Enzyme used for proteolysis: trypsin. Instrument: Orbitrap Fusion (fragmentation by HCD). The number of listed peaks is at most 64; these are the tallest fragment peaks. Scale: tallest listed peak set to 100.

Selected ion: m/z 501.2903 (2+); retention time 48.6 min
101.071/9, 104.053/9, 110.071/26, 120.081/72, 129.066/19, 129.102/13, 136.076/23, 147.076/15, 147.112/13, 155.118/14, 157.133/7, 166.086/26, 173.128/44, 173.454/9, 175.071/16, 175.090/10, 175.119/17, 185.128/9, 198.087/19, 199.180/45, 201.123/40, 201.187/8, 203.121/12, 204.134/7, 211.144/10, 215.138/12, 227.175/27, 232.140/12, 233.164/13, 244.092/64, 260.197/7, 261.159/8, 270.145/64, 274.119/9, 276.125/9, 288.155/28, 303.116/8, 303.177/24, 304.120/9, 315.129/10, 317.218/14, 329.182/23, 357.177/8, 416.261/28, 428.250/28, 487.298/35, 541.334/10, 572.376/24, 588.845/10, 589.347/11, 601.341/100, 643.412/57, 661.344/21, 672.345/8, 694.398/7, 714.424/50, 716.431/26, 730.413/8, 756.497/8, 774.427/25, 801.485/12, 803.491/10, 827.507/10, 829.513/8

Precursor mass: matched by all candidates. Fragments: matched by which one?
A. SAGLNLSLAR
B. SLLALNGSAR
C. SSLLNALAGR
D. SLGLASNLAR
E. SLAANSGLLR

C, SSLLNALAGR.

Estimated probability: 99%
Assigned peaks:
601.341	y6+
270.145	b3-H2O+
714.424	y7+
487.298	y5+
288.155	b3+
416.261	y4+
428.250	internal-SLLN
303.177	y3+
175.119	y1+
175.071	b2+
147.076	a2+
232.140	y2+
827.507	y8+
Likely co-fragmented peptide: AGDIAAAIGLK (2+, m/z 500.29): b2+ 129.066, y1+ 147.112, b3+ 244.092, y2+ 260.197, y3+ 317.218, b4+ 357.177, y6+ 572.376, y7+ 643.412, y8+ 756.497